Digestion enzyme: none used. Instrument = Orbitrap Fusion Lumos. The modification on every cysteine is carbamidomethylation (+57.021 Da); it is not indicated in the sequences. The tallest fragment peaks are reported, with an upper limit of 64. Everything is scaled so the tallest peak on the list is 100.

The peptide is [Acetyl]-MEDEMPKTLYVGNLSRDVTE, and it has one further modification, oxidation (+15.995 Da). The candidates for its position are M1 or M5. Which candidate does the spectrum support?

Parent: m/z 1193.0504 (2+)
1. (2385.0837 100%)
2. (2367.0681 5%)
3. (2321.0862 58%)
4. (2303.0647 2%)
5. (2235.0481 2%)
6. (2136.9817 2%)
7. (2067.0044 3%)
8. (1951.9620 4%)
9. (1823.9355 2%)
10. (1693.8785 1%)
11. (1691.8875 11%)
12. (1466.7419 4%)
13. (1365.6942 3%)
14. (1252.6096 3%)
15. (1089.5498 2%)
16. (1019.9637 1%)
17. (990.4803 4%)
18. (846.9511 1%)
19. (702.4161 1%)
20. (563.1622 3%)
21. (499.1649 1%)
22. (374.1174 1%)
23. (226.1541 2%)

The location is M1: [Acetyl]-M[Oxidation]EDEMPKTLYVGNLSRDVTE. M1, not M5, is consistent with b4 at 563.1622, y17 at 1951.9620 and y18 at 2067.0044.

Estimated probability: 0.99
Assigned peaks:
- y9, 990.4803
- y10 +V, 1089.5498
- y11 +Y, 1252.6096
- y12 +L, 1365.6942
- y13 +T, 1466.7419
- y15 +PK, 1691.8875
- y17 +EM, 1951.9620
- y18 +D, 2067.0044
- b4, 563.1622
- b18, 2136.9817
- b4-CH4SO, 499.1649
- p, 2385.0837